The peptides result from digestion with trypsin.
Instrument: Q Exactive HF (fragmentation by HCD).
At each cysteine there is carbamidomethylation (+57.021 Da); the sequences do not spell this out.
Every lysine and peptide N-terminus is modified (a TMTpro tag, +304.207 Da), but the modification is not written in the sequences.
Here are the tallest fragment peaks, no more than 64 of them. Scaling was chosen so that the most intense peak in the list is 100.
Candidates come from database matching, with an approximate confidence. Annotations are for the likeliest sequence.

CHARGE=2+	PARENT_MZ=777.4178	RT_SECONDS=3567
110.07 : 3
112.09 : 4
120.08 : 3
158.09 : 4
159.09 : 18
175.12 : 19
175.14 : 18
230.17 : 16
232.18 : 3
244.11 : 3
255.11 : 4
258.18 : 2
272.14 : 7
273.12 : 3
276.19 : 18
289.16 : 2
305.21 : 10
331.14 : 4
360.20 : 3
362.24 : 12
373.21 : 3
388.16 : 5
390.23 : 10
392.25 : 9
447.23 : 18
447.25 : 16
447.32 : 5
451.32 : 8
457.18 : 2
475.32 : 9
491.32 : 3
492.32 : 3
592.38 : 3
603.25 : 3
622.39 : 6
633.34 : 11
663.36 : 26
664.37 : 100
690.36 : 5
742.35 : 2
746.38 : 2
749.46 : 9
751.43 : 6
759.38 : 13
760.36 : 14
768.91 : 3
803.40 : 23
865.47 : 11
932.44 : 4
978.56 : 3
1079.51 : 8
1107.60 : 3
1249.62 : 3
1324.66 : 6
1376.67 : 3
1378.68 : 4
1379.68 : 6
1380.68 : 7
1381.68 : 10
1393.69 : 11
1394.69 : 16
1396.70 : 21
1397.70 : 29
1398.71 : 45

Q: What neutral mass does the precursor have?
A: A neutral mass of 1552.821 Da follows from (m/z − 1.00728) × 2.

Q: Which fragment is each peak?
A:
175.12,y1 +R
289.16,y2 +N
360.20,y3 +A
447.23,y4 +S
746.38,y7 +GLE
803.40,y8 +G
932.44,y9 +E
1079.51,y10 +F
362.24,b1 +G
475.32,b2 +I
622.39,b3 +F
751.43,b4 +E
865.47,b6 +GG
978.56,b7 +L
1107.60,b8 +E
158.09,y1-NH3
272.14,y2-NH3
447.32,a2
768.91,prec-NH3^2
255.11,int. SAN-H2O
273.12,int. SAN
112.09,R-NH3 immonium
120.08,F immonium
305.21,cleaved tag

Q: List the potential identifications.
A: GIFEGGLESANR (0.99)

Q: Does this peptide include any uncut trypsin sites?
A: Zero.

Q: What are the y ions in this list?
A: y1, y2, y3, y4, y7, y8, y9 and y10.

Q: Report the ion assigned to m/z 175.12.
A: Peak m/z 175.12 -> y1: the last residue (R), charge 1+.

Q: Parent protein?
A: Coatomer subunit alpha-2 (At2g21390, Q9SJT9), residues 816 to 827; it is shared, with other genes numbering 1.